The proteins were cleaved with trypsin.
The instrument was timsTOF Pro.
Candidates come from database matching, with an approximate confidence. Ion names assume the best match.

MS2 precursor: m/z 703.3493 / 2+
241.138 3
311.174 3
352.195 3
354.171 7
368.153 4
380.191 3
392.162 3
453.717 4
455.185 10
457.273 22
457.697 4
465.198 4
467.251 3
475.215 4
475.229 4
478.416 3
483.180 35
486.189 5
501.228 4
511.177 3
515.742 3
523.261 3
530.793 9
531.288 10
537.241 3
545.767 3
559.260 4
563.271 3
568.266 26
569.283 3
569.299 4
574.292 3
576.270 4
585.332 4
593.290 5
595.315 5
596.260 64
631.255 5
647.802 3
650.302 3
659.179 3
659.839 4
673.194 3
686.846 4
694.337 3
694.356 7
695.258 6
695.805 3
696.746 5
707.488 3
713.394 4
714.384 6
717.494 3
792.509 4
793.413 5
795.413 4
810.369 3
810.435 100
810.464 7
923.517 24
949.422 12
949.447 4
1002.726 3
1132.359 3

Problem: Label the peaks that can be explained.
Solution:
int(PQQ): 354.171
int(EHL): 380.191
a4: 455.185
y5: 457.273
b8++: 475.229
b4: 483.180
y10++: 530.793
b10++: 559.260
a5: 568.266
y6: 585.332
y11++: 595.315
b5: 596.260
y12++: 659.839
precursor-H2O++: 694.356
y7: 713.394
y8-NH3: 793.413
y8: 810.435
y9: 923.517
b8: 949.447

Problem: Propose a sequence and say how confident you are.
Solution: SEEHLPQQPAAAK, probability 0.99

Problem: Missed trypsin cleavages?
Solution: None were missed.

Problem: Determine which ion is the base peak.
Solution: For m/z 810.435, the assignment is y8: the last 8 residues (PQQPAAAK), charge 1+.

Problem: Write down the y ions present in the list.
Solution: y5, y6, y7, y8, y9, y10, y11 and y12.